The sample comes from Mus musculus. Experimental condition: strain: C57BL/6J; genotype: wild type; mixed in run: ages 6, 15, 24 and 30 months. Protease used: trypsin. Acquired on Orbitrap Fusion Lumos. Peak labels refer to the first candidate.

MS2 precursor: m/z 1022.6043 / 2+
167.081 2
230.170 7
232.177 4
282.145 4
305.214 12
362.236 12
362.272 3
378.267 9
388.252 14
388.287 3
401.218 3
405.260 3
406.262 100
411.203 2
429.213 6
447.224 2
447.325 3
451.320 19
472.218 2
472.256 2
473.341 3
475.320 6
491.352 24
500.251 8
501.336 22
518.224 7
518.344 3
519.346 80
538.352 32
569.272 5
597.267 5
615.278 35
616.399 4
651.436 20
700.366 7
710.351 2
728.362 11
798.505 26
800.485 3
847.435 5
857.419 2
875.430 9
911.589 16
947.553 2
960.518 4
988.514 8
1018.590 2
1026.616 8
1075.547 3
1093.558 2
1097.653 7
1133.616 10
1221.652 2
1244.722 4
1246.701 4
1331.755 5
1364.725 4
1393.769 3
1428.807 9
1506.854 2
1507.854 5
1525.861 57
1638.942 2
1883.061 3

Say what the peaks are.
451.320 [y1 +K[TMTpro]], 538.352 [y2 +S], 651.436 [y3 +L], 798.505 [y4 +F], 911.589 [y5 +I], 1026.616 [y6 +D], 1097.653 [y7 +A], 1244.722 [y8 +F], 1331.755 [y9 +S], 1428.807 [y10 +P], 1525.861 [y11 +P], 1638.942 [y12 +I], 406.262 [b1 +[TMTpro]-T], 519.346 [b2 +I], 616.399 [b3 +P], 800.485 [b5 +PS], 947.553 [b6 +F], 1018.590 [b7 +A], 1133.616 [b8 +D], 1246.701 [b9 +I], 1393.769 [b10 +F], 1506.854 [b11 +L], 1507.854 [y11-H2O], 501.336 [b2-H2O], 378.267 [a1], 491.352 [a2], 282.145 [int PPS], 429.213 [int PPSF], 447.224 [int FADI], 500.251 [int PPSFA], 518.224 [int PSFAD], 615.278 [int PPSFAD], 305.214 [tag ion]

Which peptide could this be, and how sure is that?
[TMTpro]-TIPPSFADIFLSK[TMTpro] (99%)

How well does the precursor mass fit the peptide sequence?
m/z (calc) = 1022.6024; error = +1.9 ppm.

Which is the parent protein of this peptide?
Immunoglobulin heavy constant mu (Ighm, P01872), residues 227 to 239.

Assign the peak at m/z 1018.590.
The peak at m/z 1018.590 is the ion b7, which here means the first 7 residues (TIPPSFA), charge 1+.

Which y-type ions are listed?
y1, y2, y3, y4, y5, y6, y7, y8, y9, y10, y11 and y12.